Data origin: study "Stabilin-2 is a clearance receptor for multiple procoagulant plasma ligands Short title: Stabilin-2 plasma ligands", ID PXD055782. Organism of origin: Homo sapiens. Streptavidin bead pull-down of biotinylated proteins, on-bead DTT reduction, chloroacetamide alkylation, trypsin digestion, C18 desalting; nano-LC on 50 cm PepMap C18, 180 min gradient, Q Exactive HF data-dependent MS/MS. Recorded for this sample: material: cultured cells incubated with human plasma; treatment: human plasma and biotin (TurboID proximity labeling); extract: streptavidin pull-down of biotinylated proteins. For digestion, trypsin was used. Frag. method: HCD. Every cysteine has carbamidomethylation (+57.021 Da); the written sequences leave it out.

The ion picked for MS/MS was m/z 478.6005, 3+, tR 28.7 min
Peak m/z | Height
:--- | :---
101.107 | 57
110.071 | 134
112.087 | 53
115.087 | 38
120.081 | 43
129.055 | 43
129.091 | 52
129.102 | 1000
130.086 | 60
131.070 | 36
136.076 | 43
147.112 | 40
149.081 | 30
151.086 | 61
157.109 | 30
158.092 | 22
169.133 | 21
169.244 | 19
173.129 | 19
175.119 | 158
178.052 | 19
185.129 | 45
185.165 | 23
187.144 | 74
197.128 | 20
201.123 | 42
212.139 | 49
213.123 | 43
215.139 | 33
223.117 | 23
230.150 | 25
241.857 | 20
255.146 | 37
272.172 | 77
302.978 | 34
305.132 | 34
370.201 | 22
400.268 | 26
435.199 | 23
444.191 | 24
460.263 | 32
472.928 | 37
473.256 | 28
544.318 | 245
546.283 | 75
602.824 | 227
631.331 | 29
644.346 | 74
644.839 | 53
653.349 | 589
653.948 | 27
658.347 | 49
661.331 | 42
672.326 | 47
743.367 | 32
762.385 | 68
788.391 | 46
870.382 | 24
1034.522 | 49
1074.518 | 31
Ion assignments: {"y1 +R": 175.119, "y2 +P": 272.172, "y3 +K": 400.268, "y5 +GS": 544.318, "y7 +EN(+0.98)": 788.391, "y9^2 +FR": 546.283, "y10^2 +L": 602.824, "y11^2 +T": 653.349, "b2 +KT": 230.150, "b9": 1034.522, "y1-18": 157.109, "y1-17": 158.092, "y2-17": 255.146, "y11-18^2": 644.346, "y11-17^2": 644.839, "b2-18": 212.139, "b2-17": 213.123, "a1": 101.107, "parent-17^3": 472.928, "internal TL-28": 187.144, "internal TL-18": 197.128, "internal TL": 215.139, "imm. R-17": 112.087, "imm. F": 120.081}
Ranked matches:
1. KTLFREN(+0.98)GSKPR, probability 95%
Elemental formula: C62H104N20O19 | Mass error: +0.7 ppm | Explained intensity: 48% | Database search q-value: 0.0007 | Protein: Low-density lipoprotein receptor (LDLR, P01130) | Protein positions: 509-520 | Observed mass: 1432.780 Da